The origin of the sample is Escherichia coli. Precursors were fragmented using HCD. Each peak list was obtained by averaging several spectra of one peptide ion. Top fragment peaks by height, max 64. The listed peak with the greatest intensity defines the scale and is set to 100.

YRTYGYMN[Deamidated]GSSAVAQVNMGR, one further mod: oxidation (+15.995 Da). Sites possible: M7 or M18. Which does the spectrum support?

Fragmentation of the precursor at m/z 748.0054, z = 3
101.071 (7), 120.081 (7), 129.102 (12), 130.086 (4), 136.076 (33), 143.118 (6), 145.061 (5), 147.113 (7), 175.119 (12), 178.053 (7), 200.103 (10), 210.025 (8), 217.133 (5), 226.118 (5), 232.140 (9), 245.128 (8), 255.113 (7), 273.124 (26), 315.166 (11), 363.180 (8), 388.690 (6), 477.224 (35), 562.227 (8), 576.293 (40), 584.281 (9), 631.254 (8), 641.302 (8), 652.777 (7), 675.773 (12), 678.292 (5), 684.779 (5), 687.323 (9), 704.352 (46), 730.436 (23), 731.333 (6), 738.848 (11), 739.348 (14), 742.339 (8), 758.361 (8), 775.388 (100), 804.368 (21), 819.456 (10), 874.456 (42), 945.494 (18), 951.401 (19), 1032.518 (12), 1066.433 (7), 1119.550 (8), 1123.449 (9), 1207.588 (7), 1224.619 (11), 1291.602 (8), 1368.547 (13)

The answer is M7, corresponding to YRTYGYM[Oxidation]N[Deamidated]GSSAVAQVNMGR. y6 at 704.352, y7 at 775.388 and y8 at 874.456 can be explained by M7 but not by M18.

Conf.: 99%
Ion assignments: 175.119 y1 +R, 232.140 y2 +G, 363.180 y3 +M, 477.224 y4 +N, 576.293 y5 +V, 704.352 y6 +Q, 775.388 y7 +A, 874.456 y8 +V, 945.494 y9 +A, 1032.518 y10 +S, 1119.550 y11 +S, 1291.602 y13 +N[Deamidated]G, 584.281 b4, 641.302 b5 +G, 804.368 b6 +Y, 951.401 b7 +M[Oxidation], 1066.433 b8 +N[Deamidated], 1123.449 b9 +G, 562.227 b9(2+), 1368.547 b12 +SSA, 684.779 b12(2+), 687.323 y6-NH3, 758.361 y7-NH3, 675.773 b12-H2O(2+), 145.061 int GS, 200.103 int AQ, 101.071 imm(Q), 136.076 imm(Y)